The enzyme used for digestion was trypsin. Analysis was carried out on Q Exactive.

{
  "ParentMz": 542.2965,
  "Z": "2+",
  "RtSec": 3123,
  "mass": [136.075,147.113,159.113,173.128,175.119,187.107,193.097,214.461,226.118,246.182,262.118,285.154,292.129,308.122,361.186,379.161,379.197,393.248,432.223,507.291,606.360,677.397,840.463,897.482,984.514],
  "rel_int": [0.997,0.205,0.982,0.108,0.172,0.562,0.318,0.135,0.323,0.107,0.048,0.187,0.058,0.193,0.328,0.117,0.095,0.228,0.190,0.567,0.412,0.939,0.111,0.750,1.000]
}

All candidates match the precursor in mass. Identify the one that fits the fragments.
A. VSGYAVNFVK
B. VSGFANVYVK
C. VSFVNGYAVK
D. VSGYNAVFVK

Option: A; peptide: VSGYAVNFVK. Matched b and y fragment ions: 10 for A, 6 for B, 5 for C and 8 for D.

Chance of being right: 99%
Peak labels:
y9: 984.514
imm. Y: 136.075
a2: 159.113
y6: 677.397
y8: 897.482
y4: 507.291
b2: 187.107
y5: 606.360
internal VNF: 361.186
b3-H2O: 226.118
y3: 393.248
y1: 147.113
internal SGY: 308.122
internal AVNF: 432.223
internal AVN: 285.154
internal SGYA: 379.161
y7: 840.463
y2: 246.182
internal GYA: 292.129
internal NF: 262.118